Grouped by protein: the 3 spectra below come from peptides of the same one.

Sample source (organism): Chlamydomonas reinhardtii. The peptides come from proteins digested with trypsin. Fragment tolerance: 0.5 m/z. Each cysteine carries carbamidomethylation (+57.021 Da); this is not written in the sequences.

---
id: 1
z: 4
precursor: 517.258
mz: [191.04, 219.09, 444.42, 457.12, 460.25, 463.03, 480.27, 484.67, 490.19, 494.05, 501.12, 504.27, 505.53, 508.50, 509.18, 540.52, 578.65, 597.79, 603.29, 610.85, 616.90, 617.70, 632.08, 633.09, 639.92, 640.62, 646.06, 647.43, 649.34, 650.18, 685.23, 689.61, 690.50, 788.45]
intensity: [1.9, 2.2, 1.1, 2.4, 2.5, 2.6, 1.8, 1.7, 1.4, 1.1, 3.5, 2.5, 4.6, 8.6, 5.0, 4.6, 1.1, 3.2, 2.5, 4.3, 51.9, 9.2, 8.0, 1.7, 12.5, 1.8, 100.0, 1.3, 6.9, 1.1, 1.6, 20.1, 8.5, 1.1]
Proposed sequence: MSGGDHLHSGTVVGKLEGER - high, 99%
Identified fragments:
ion	m/z
y19^3	646.06
b13^2	639.92
y17^3	597.79
y5	603.29
y13^3	457.12
b2	219.09

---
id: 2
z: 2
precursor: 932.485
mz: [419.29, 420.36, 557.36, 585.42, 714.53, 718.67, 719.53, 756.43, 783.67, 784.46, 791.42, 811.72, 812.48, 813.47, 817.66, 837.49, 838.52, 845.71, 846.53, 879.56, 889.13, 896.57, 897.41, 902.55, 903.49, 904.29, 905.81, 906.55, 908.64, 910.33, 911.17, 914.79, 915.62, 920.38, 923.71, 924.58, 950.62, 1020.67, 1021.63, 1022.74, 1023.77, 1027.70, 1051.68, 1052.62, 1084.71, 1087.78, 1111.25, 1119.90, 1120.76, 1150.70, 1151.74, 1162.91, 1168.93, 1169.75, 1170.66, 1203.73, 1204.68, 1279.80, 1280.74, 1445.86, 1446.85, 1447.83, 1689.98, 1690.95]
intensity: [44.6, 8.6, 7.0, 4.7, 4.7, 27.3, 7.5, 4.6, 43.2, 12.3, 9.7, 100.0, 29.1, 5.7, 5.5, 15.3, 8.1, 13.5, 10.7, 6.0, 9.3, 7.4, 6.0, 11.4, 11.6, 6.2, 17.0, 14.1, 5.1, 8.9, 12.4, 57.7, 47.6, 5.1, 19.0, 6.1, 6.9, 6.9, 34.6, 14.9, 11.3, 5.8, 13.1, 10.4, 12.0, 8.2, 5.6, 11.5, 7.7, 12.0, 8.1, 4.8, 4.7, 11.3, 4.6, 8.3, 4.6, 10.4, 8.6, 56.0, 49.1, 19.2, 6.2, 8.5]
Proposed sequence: LEGEREVTLGFVDLMR - high, 99%
Identified fragments:
ion	m/z
y14^2	811.72
b13	1445.86
b13 iso1	1446.85
y3	419.29
y12^2	718.67
p-H2O^2	923.71
y7	837.49
b15^2	845.71
y9	1051.68
y10	1150.70
b10	1084.71
y11	1279.80
y9 iso1	1052.62
y3 iso1	420.36
y11 iso1	1280.74
a11	1203.73
y7 iso1	838.52
y10 iso1	1151.74
b8-H2O	896.57
a5	557.36
y8	950.62
b15	1689.98
b9	1027.70
b7	813.47
b5	585.42
b6	714.53

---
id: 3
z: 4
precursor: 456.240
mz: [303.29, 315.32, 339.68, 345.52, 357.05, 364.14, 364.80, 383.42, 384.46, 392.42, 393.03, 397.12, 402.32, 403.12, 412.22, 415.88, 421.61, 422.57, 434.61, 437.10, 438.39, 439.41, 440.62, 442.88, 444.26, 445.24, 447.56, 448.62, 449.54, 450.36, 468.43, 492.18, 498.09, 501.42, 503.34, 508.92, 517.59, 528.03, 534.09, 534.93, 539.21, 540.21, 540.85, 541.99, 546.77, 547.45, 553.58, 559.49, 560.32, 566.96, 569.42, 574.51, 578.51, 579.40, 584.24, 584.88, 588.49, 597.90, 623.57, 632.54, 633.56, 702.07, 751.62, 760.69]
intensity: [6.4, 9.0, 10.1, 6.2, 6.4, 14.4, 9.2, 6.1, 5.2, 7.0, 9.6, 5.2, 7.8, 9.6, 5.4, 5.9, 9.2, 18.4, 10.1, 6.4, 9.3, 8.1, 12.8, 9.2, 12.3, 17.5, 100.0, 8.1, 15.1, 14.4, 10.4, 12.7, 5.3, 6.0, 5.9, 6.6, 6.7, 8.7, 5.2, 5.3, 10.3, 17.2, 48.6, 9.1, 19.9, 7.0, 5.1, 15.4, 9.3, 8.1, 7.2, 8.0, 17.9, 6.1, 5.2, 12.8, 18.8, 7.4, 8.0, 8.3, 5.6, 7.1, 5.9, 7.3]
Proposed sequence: ALRMSGGDHLHSGTVVGK - high, 99%
Identified fragments:
ion	m/z
b11^2	588.49
b5 or b17^3	559.49
y9^2	449.54
y13^2	632.54
y4	402.32
y3	303.29
y5	503.34

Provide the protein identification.
Ribulose bisphosphate carboxylase large chain (rbcL, P00877).

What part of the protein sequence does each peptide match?
ALRMSGGDHLHSGTVVGK (317-334), MSGGDHLHSGTVVGKLEGER (320-339), LEGEREVTLGFVDLMR (335-350).

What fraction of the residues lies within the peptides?
Together they cover 34 out of 475 residues (7%).